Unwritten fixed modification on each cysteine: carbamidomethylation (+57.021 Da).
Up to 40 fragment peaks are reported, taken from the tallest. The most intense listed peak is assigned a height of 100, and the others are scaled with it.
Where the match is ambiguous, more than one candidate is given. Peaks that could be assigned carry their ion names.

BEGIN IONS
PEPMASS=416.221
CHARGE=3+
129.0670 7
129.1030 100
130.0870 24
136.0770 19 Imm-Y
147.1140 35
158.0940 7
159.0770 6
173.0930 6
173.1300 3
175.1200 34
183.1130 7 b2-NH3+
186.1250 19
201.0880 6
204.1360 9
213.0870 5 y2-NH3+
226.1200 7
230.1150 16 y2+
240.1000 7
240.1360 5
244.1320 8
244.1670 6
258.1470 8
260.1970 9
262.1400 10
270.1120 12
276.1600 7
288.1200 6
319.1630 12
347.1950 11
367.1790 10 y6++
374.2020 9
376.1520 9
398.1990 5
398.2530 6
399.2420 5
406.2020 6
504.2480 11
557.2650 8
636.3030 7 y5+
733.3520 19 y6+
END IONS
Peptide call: KAEGKPYDKPN - 75%

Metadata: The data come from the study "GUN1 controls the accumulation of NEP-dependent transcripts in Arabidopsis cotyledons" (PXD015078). This sample is of Arabidopsis thaliana origin. Experimental condition: strain: Col-0; genotype: wild type; material: seedlings (cotyledons); treatment: lincomycin; time: 6 days after sowing; extract: soluble protein fraction. Cleavage enzyme: trypsin. Analysis was carried out on Q Exactive.